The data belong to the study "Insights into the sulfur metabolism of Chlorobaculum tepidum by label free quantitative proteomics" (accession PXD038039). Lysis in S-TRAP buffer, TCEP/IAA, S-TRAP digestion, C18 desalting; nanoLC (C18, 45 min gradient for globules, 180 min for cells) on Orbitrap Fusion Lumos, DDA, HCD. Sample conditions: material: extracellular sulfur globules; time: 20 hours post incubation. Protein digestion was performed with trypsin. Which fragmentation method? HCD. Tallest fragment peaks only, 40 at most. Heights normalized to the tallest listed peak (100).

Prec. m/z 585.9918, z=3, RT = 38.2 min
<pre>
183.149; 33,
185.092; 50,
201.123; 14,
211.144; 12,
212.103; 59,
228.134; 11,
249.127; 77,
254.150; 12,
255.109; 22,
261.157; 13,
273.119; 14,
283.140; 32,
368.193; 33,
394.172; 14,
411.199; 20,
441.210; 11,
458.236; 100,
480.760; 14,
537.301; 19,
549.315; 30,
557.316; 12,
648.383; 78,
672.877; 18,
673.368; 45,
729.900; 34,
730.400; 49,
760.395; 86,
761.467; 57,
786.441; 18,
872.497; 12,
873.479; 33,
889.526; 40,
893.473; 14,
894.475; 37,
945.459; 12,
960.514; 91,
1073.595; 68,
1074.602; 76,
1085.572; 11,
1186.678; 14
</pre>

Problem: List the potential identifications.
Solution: SPINGTIISLSSKPGER, 0.99

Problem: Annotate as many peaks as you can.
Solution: int(PI-CO) (183.149), b2 (185.092), int(IS) (201.123), int(PI) (211.144), int(IN) (228.134), int(NGT-H2O) (255.109), int(NGT) (273.119), y4-NH3 (441.210), y4 (458.236), y9²⁺ (480.760), y10²⁺ (537.301), y13²⁺ (672.877), y6 (673.368), y14²⁺ (729.900), y14²⁺ M+1 (730.400), y7 (760.395), y15²⁺ (786.441), y8 (873.479), y9 (960.514), y10 (1073.595), y10 M+1 (1074.602), y11 (1186.678)